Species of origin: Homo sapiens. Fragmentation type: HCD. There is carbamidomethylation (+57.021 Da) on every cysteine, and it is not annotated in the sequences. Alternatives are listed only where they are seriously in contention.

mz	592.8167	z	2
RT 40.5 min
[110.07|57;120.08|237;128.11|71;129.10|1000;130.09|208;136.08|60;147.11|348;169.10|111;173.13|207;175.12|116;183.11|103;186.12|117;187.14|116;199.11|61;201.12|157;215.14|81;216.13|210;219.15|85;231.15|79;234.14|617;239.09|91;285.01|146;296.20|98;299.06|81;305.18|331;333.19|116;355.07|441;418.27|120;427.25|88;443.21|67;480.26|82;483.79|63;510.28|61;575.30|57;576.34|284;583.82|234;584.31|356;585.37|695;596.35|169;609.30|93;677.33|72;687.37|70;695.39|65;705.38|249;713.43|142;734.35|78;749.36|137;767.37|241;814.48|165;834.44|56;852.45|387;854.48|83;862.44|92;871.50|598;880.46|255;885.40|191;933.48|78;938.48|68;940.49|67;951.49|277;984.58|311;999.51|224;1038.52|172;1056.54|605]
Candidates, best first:
1. KGFFEGTIASK - 99%
Formula: C55H85N13O16
Calculated monoisotopic mass: 1183.6237 Da
Backbone bonds with an ion: 9 of 10
Protein: Coatomer subunit alpha (COPA, P53621)
Location: 815-825
Taxon: Homo sapiens
Marked peaks:
m/z 120.08: imm(F)
m/z 129.10: y1-H2O
m/z 130.09: y1-NH3
m/z 147.11: y1
m/z 169.10: b2-NH3
m/z 186.12: b2
m/z 187.14: int(TI-CO)
m/z 215.14: int(TI)
m/z 216.13: y2-H2O
m/z 234.14: y2
m/z 305.18: y3
m/z 333.19: b3
m/z 418.27: y4
m/z 480.26: b4
m/z 576.34: y6
m/z 583.82: p-H2O^2+
m/z 584.31: p-NH3^2+
m/z 609.30: b5
m/z 687.37: y7-H2O
m/z 705.38: y7
m/z 749.36: b7-H2O
m/z 767.37: b7
m/z 852.45: y8
m/z 862.44: b8-H2O
m/z 880.46: b8
m/z 933.48: b9-H2O
m/z 951.49: b9
m/z 999.51: y9
m/z 1038.52: b10
m/z 1056.54: y10